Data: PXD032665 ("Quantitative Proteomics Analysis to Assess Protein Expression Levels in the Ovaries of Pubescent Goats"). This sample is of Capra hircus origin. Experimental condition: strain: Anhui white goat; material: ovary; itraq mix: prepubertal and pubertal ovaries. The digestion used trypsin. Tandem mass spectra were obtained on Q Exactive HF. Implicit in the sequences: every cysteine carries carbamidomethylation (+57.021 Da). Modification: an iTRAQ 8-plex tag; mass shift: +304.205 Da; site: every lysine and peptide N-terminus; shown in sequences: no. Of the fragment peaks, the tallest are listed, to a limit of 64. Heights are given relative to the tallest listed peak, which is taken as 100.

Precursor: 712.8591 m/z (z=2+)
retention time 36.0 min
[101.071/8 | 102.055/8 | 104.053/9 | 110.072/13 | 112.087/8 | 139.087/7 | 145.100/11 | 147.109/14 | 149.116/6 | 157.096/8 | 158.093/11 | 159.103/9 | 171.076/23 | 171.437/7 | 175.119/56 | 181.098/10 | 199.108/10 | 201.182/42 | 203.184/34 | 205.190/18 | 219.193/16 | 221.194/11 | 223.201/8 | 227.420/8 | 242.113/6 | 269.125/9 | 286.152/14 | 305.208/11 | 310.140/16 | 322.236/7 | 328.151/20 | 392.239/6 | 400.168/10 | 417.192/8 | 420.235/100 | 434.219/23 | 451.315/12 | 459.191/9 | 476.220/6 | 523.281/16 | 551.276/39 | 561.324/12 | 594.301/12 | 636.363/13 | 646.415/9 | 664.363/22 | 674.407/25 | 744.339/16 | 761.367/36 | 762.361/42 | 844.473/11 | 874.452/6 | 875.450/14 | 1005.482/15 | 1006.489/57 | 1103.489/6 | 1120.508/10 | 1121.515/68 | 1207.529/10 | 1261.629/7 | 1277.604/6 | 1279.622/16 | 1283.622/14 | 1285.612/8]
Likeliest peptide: DMIPTEMQR, 98%
PTMs: only the fixed ones
Elemental formula: C52[13C]7H101N16[15N]O19S2
Calculated mass: 1423.7106 Da
Explained intensity: 42%
Neutral mass: 1423.704 Da
Residues the ladder does not order: P4-E6, M7-Q8
Assigned peaks:
101.071,imm(Q)
102.055,imm(E)
104.053,imm(M)
112.087,imm(R-NH3)
158.093,y1-NH3
175.119,y1
286.152,y2-NH3
310.140,PTE-H2O internal
328.151,PTE internal
392.239,a1
417.192,y3-NH3
420.235,b1
434.219,y3
459.191,PTEM internal
523.281,a2
551.276,b2
636.363,a3
664.363,b3
744.339,y6-NH3
761.367,y6
874.452,y7
1005.482,y8